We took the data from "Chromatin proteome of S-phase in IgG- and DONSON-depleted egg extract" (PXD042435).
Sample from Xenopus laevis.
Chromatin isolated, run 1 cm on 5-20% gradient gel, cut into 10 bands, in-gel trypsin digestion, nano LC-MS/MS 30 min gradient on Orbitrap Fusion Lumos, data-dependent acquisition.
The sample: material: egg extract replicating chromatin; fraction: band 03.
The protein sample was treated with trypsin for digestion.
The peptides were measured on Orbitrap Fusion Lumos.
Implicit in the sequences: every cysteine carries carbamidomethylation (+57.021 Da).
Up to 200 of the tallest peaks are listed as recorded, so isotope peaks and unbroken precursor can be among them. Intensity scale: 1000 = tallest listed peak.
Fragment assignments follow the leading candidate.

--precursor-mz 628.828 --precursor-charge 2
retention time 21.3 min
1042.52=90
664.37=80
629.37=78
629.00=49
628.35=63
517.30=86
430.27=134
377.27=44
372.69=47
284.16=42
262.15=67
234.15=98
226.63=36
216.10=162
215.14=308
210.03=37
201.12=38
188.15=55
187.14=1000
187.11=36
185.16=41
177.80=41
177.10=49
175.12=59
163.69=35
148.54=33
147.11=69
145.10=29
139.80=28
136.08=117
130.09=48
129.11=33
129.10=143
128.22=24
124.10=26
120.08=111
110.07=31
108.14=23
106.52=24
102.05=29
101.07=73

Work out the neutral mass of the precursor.
The neutral mass is 1255.641 Da, from (m/z − 1.00728) × 2.

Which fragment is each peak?
147.11  y1
234.15  y2
430.27  y4
517.30  y5
664.37  y6
1042.52  y9
215.14  b2
129.10  y1-H2O
130.09  y1-NH3
187.14  a2
187.11  int. VS
216.10  int. TN
284.16  int. SPV
120.08  imm(F)
136.08  imm(Y)
188.15  a2 iso1

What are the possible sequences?
TITNYFSPVSK, 0.99

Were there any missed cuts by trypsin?
No.